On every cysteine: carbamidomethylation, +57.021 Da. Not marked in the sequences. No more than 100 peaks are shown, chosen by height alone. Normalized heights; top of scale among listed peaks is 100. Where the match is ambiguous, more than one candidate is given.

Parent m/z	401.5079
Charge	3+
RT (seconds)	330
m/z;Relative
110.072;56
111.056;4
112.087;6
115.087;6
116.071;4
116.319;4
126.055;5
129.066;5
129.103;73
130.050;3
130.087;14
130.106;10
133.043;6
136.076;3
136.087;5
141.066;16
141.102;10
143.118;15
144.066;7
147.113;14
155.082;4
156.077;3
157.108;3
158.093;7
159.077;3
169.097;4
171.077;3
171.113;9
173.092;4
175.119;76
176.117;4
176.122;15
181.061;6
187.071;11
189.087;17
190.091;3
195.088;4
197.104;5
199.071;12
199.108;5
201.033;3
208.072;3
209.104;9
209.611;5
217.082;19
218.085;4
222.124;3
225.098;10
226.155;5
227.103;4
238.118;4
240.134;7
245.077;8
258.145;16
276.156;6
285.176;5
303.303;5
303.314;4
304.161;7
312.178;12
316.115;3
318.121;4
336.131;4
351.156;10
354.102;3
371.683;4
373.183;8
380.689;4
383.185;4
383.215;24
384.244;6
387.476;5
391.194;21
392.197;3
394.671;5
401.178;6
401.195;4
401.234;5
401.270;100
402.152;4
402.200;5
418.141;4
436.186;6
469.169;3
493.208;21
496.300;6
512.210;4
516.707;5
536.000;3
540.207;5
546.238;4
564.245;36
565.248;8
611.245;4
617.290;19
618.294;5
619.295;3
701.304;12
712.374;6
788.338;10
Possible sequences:
* VADESHAGCEK, probability 99%
Mods: only the fixed ones
Molecular formula: C47H75N15O20S
Monoisotopic mass: 1201.5034 Da
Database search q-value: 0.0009
Protein match: Albumin (ALB, P02769)
Position in protein: 78-88
Measured neutral mass: 1201.502 Da
Cleavage: one end was not made by the enzyme
Residues the ladder does not order: V1-A2, D3-E4
Ion assignments: H immonium = 110.072, y1-H2O = 129.103, y1-NH3 = 130.087, y1-H2O isotope = 130.106, C(cam) immonium = 133.043, a2 = 143.118, y1 = 147.113, b2 = 171.113, a3 = 258.145, y2 = 276.156, int(ADE) = 316.115, y6^2 = 351.156, y7^2 = 394.671, int(AGCE) = 418.141, y3 = 436.186, int(DESH) = 469.169, y4 = 493.208, y9^2 = 516.707, y5-H2O = 546.238, y5 = 564.245, y5 isotope = 565.248, y6 = 701.304, y7 = 788.338

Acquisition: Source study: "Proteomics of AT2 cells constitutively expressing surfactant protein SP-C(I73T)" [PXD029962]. The sample analysed here came from Mus musculus. Proteomic comparison of isolated lung alveolar type 2 cells from postnatal day 21 mice. Mice carry the surfactant protein C I73T knock-in mutation, with or without AT2-specific Emc3 deletion, and are compared with controls. The aim is to see how Emc3 loss changes the proteome altered by the mutation. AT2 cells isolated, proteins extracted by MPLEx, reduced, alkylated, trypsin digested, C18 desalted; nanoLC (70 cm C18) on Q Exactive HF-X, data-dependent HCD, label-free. Recorded for this sample: strain: C57BL/6J; material: isolated lung alveolar type 2 cells; genotype: wild type (WT/CreERT). Proteins were digested with trypsin. Dissociation method: HCD.